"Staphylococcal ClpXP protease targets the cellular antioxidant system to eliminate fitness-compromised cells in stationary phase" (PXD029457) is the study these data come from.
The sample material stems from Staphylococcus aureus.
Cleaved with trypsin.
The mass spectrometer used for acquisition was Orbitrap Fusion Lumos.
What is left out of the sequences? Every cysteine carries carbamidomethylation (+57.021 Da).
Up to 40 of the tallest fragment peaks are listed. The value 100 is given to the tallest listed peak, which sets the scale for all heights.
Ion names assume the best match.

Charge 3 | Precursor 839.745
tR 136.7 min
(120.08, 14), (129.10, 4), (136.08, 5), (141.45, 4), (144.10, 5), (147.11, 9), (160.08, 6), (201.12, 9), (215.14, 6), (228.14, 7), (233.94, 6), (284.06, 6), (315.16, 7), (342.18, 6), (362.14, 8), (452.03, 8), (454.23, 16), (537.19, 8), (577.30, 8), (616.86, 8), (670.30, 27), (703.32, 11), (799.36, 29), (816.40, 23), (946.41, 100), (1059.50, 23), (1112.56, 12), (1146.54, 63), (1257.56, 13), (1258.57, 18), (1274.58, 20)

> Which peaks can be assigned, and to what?
y(1) +K at 147.11; y(4) +SGY at 454.23; y(6) +SE at 670.30; y(7) +E at 799.36; y(8) +F at 946.41; y(9) +L at 1059.50; y(10) +S at 1146.54; y(11) +Q at 1274.58; b(3) +MTE at 362.14; b(6) +LNN at 703.32; b(7) +I at 816.40; y(1)-H2O at 129.10; y(11)-NH3 at 1257.56; b(10)-H2O at 1112.56; int. SL at 201.12; int. LN at 228.14; int. INS at 315.16; int. LNN at 342.18; imm. F at 120.08; imm. Y at 136.08; y(11)-NH3 13C at 1258.57

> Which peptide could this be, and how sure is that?
MTELNNIINSLQSLFESESGYK - 0.99

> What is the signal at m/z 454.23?
Ion: y(4). m/z: 454.23. Corresponds to the last 4 residues (SGYK), charge 1+.

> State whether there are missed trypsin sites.
It has none.

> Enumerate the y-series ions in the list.
y1, y4, y6, y7, y8, y9, y10 and y11.

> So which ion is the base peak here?
Ion: y(8). m/z: 946.41. Corresponds to the last 8 residues (FESESGYK), charge 1+.